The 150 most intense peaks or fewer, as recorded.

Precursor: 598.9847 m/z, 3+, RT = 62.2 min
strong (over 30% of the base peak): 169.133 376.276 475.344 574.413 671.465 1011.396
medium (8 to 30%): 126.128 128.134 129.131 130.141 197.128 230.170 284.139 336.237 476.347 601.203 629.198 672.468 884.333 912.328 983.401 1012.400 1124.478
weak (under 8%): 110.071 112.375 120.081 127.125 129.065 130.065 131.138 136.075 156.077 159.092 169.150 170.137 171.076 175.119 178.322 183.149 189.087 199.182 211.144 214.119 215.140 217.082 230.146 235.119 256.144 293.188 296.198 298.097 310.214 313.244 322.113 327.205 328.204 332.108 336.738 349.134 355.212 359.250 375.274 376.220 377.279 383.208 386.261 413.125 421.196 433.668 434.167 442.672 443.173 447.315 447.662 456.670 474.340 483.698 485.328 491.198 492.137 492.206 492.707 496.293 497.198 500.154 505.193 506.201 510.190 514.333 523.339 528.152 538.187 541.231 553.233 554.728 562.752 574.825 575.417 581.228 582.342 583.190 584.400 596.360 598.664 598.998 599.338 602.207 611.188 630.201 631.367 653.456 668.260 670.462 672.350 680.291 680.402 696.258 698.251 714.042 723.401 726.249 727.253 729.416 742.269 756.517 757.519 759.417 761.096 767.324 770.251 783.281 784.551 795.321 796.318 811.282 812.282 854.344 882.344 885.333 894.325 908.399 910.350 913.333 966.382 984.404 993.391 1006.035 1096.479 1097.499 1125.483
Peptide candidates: {"TDDC[+57.0215]HPWVLPVVK[+229.1629]": "99%"}
Mods: carbamidomethylation on C4 and a TMT 6/10/11-plex tag on K13
Chemical formula: C79[13C]4H128N19[15N]O22S
Calculated mass: 1793.9337 Da
Precursor mass error: -0.8 ppm
Intensity explained: 81%
Cleavages seen: 11 of 12
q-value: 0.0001
Precursor neutral mass: 1793.932 Da
Peak identities:
Imm-H: 110.071
reporter: 126.128
reporter: 127.125
reporter: 128.134
reporter: 129.131
reporter: 130.141
reporter: 131.138
Imm-W: 159.092
int PV-CO: 169.133
int PV-CO isotope: 170.137
int LP-CO: 183.149
a2: 189.087
int PV: 197.128
int LP: 211.144
b2: 217.082
tag ion: 230.170
int HP: 235.119
int PW-CO: 256.144
int PW: 284.139
int PVV: 296.198
int C[+57.0215]H: 298.097
int VLP: 310.214
b3: 332.108
y4++: 336.237
y4++ isotope: 336.738
y1-NH3: 359.250
y1: 376.276
y1 isotope: 377.279
int PWV: 383.208
int DC[+57.0215]H: 413.125
int HPW: 421.196
b7-H2O++: 447.662
b7++: 456.670
y2: 475.344
y2 isotope: 476.347
b4: 492.137
int PWVL: 496.293
b8-H2O++: 497.198
b8++: 506.201
int DDC[+57.0215]H: 528.152
b9++: 562.752
y3: 574.413
y3 isotope: 575.417
int C[+57.0215]HPW: 581.228
a5: 601.203
a5 isotope: 602.207
b5-H2O: 611.188
b5: 629.198
b5 isotope: 630.201
y4-H2O: 653.456
y4: 671.465
y4 isotope: 672.468
a6: 698.251
b6: 726.249
b6 isotope: 727.253
y5: 784.551
a7: 884.333
a7 isotope: 885.333
b7-H2O: 894.325
b7: 912.328
b7 isotope: 913.333
a8: 983.401
a8 isotope: 984.404
b8-H2O: 993.391
b8: 1011.396
b8 isotope: 1012.400
b9: 1124.478
b9 isotope: 1125.483

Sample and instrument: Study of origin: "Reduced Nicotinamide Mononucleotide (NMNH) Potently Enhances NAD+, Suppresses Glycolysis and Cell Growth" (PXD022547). Origin (species): Homo sapiens. Sample details: material: cultured cells. Enzyme: trypsin. Spectra were acquired by HCD fragmentation; the instrument was Orbitrap Fusion Lumos.